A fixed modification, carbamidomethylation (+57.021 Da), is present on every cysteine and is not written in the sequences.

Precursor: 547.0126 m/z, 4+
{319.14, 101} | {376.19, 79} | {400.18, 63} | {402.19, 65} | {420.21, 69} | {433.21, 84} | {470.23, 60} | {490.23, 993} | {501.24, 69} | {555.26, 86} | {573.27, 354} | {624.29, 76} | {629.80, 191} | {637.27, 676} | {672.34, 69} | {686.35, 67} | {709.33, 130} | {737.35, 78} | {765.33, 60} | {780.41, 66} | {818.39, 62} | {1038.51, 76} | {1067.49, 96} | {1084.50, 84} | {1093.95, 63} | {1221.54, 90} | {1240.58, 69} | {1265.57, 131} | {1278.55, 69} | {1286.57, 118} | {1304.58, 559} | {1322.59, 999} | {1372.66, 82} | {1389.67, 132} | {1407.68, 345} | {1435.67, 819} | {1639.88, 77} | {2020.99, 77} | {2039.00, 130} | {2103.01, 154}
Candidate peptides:
1. ELM[Oxidation]THHVHTYGLIM[Oxidation]GGSNR (firm, 99%)
Modifications: oxidation on M3 and oxidation on M14; Error: +0.4 ppm; Explained intensity: 73%; Bond coverage: 9 of 18; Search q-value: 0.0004; Source protein: ATP-dependent RNA helicase DDX18 (Ddx18, Q8K363); Position in protein: 263-281; Precursor neutral mass: 2184.021 Da; Residues the ladder does not order: E1-H6, V7-H8, T9-Y10, S17-R19
Annotation: 319.14 [y6^2] | 376.19 [y3] | 433.21 [y4] | 490.23 [y5] | 501.24 [b8^2] | 573.27 [y6-CH4SO] | 624.29 [b10-H2O^2] | 637.27 [y6] | 709.33 [b12-H2O^2] | 765.33 [b6] | 1038.51 [b9-CH4SO] | 1084.50 [b9-H2O] | 1265.57 [b10] | 1304.58 [b11-H2O] | 1322.59 [b11] | 1407.68 [a12] | 1435.67 [b12]

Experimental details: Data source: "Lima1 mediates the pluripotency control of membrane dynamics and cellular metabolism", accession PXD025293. The sample derives from Mus musculus. Experimental condition: treatment: proximity-dependent biotinylation of Lima1 interactors; extract: anti-biotin antibody enrichment of biotinylated peptides. Enzyme used for proteolysis: trypsin. These spectra were measured on timsTOF Pro. The peak lists were processed by MaxQuant, which moves fragments of known charge to their 1+ m/z.